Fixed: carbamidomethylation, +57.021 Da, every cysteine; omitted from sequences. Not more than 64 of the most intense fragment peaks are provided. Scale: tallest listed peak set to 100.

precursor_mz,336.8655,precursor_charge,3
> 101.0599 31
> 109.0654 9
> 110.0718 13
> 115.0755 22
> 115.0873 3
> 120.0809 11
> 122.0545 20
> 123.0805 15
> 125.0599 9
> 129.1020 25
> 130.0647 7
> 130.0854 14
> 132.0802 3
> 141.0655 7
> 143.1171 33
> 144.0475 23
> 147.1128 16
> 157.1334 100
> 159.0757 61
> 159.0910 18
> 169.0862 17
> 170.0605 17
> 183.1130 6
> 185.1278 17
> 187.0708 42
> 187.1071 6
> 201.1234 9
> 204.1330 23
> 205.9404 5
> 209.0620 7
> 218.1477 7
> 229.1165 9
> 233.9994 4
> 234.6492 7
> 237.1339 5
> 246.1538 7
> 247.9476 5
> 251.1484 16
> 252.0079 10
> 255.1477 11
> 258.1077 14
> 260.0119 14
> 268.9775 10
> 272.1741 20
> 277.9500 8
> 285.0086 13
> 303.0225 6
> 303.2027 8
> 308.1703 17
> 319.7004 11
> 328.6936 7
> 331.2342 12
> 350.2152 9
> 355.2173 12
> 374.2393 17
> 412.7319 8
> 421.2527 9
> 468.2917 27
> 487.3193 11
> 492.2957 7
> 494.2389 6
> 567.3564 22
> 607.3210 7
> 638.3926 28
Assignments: 147.1128 y1 +K; 218.1477 y2 +A; 331.2342 y3 +L; 468.2917 y4 +H; 234.6492 y4^2; 567.3564 y5 +V; 638.3926 y6 +A; 319.7004 y6^2; 355.2173 y7^2 +A; 412.7319 y8^2 +D; 185.1278 b2 +AL; 129.1020 y1-H2O; 130.0854 y1-NH3; 201.1234 y2-NH3; 157.1334 a2; 258.1077 internal DAA; 308.1703 internal AVH; 350.2152 internal VHL; 421.2527 internal AVHL; 110.0718 immonium H
Match: ALDAAVHLAK
Probability: 0.99
Other contenders: none
Modifications: none; Formula: C45H77N13O13; Cleavages seen: 8 of 9; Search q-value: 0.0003; Protein: Universal stress protein YxiE (yxiE, P42297); Species: Bacillus subtilis; Neutral mass: 1007.575 Da; Order taken from the database: A1-L2

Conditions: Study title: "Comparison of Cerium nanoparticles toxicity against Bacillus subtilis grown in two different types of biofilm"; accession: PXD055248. Source organism: Bacillus subtilis. Experimental condition: strain: NCIB3610. Digestion enzyme: trypsin. The instrument was Q Exactive.